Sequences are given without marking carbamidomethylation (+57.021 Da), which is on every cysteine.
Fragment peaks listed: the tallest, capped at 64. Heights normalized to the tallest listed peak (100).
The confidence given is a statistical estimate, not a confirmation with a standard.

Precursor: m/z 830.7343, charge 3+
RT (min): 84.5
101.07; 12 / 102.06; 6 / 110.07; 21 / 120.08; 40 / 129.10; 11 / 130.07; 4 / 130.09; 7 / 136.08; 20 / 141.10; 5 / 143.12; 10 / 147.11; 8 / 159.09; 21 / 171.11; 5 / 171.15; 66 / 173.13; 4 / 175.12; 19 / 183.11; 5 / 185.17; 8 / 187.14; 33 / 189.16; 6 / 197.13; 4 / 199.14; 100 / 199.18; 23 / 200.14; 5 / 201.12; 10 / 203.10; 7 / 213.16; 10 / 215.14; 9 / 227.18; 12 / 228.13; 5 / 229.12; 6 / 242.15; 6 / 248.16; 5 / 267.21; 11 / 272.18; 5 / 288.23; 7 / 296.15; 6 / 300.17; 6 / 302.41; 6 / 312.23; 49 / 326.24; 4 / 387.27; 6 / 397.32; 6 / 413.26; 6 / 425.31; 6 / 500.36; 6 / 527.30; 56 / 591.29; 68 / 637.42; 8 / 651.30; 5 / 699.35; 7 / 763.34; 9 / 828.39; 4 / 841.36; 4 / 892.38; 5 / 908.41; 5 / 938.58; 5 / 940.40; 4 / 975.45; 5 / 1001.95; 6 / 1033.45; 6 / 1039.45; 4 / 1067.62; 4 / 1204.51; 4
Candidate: VVLLWVNNHFNDFEGDPAM(ox)TR (probable, 90%)
Mods: oxidation on M19; Formula: C112H164N30O33S; Theoretical neutral mass: 2489.1798 Da; Precursor mass error: +0.5 ppm; Bond coverage: 9 of 20; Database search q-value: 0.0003; Organism: Homo sapiens; Observed mass: 2489.181 Da
What each peak is: y1 +R (175.12), y5 (591.29), y5^2 (296.15), y7 +GD (763.34), y8 +E (892.38), y9 +F (1039.45), y16^2 (940.40), y17^2 +W (1033.45), b2 +VV (199.14), b3 +L (312.23), b4 +L (425.31), y3-H2O^2 (203.10), y5-CH4SO (527.30), y7-CH4SO (699.35), y8-CH4SO (828.39), y9-CH4SO (975.45), y16-CH4SO^2 (908.41), a2 (171.15), a4 (397.32), internal VL-CO (185.17), internal LL-CO (199.18), internal VL (213.16), internal LL (227.18), internal LW-CO (272.18), internal LW (300.17), internal VLL (326.24), internal LLW (413.26), imm E (102.06), imm H (110.07), imm F (120.08), imm W (159.09)

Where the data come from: Sample from Homo sapiens. Protease: trypsin. Spectra were recorded on Q Exactive using HCD fragmentation.